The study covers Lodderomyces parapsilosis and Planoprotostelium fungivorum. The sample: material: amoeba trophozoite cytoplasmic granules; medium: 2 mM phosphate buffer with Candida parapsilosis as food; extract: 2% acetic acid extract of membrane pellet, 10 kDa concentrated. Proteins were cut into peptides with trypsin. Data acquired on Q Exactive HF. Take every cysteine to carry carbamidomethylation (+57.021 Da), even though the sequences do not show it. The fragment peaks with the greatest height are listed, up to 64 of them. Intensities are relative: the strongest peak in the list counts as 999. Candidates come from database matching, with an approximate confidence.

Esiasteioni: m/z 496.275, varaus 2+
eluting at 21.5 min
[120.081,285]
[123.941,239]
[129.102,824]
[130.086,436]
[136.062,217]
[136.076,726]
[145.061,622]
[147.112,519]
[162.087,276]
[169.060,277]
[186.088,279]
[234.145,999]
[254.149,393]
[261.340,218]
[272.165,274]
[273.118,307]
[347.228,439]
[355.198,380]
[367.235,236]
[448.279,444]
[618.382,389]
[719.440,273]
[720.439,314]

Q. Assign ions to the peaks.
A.
147.112,y_1
234.145,y_2
347.228,y_3
448.279,y_4
618.382,y_6
719.440,y_7
145.061,b_2
273.118,b_3
129.102,y_1-H2O
130.086,y_1-NH3
186.088,GQ internal

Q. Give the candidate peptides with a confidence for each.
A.
- SGQTGLTLSK - 0.99